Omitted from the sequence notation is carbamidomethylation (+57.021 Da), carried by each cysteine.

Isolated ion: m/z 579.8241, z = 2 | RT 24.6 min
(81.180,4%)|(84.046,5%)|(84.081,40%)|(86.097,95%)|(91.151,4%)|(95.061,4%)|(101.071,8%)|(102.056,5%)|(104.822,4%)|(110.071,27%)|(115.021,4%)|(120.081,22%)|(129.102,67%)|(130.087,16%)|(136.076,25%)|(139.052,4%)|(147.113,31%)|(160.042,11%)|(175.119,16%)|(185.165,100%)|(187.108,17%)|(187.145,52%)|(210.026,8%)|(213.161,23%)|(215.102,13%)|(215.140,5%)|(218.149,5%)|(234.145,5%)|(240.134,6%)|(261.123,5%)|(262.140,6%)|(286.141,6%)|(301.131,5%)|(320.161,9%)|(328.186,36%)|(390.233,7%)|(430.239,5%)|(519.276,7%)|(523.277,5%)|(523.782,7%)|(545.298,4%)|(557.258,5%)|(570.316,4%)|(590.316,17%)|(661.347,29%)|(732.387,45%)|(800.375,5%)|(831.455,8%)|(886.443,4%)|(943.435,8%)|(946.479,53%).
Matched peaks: y1 = 147.113; y2 = 262.140; y3 = 390.233; y4 = 519.276; y5 = 590.316; y6 = 661.347; y7 = 732.387; y8 = 831.455; y9 = 946.479; y10^2+ = 523.277; b2 = 213.161; b3 = 328.186; y1-18 = 129.102; y1-17 = 130.087; a2 = 185.165; int VD-28 = 187.108; int VD = 215.102; int DVA = 286.141; imm(E-18) = 84.046; imm(K-17) = 84.081; imm(L/I) = 86.097; imm(E) = 102.056
Peptide: LVDVAAAEKDK [very strong]
Chemical formula: C50H87N13O18 | Theoretical neutral mass: 1157.6292 Da | Matched intensity: 70% | Bond coverage: 10 of 10 | Order not shown by the fragments: none

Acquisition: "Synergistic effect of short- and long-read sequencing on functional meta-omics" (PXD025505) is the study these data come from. Conditions of this sample: organism: human gut metagenome; material: feces; clinical group: healthy; extract: protein fraction from sequential DNA/RNA/protein extraction, in-gel tryptic digest. Proteins were digested with trypsin. Note that the instrument was Q Exactive HF.